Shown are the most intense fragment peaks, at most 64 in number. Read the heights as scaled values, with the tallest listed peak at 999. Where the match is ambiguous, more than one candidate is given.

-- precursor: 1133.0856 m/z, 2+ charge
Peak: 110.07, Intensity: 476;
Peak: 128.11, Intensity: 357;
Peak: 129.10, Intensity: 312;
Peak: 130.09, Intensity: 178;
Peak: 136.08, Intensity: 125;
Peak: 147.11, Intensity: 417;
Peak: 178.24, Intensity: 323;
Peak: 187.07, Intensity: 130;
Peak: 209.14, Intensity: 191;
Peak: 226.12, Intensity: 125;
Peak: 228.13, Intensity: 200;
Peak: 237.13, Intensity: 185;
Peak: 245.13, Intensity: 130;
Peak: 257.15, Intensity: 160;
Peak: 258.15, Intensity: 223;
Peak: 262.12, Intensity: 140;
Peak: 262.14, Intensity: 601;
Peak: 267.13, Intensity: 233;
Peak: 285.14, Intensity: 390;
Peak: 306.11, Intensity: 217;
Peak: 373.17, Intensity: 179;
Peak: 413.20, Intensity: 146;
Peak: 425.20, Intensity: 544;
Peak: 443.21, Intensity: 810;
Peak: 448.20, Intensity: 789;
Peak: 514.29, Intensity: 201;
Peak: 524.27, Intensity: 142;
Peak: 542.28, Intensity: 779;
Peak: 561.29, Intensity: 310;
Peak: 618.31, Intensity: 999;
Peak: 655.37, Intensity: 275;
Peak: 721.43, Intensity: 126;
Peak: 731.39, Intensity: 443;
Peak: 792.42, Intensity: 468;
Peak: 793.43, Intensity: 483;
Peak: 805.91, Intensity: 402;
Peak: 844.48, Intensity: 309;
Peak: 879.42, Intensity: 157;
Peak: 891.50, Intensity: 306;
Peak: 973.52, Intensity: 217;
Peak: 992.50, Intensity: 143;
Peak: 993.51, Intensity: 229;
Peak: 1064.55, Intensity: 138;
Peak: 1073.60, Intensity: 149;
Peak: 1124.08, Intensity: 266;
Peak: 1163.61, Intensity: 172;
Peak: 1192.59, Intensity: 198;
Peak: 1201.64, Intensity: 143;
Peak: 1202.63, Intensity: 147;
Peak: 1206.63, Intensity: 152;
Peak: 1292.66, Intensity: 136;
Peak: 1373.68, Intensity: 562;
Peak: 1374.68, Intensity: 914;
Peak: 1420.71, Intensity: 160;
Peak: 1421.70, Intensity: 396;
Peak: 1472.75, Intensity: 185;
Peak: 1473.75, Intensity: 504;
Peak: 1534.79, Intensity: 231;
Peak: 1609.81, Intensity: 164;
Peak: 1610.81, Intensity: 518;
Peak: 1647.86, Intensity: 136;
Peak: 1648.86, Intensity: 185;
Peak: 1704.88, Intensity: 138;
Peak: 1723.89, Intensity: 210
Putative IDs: unidentified
Precursor neutral mass: 2264.157 Da

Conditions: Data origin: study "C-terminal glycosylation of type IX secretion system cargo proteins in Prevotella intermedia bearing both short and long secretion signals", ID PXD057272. Organism(s): Prevotella intermedia ATCC 25611 = DSM 20706. Experimental condition: strain: ATCC 25611; medium: brain-heart infusion and tryptic soy broth with hemin, vitamin K and cysteine; time: 24 h growth. Protein digestion was performed with trypsin. Mass spectrometer used: Orbitrap Fusion Lumos.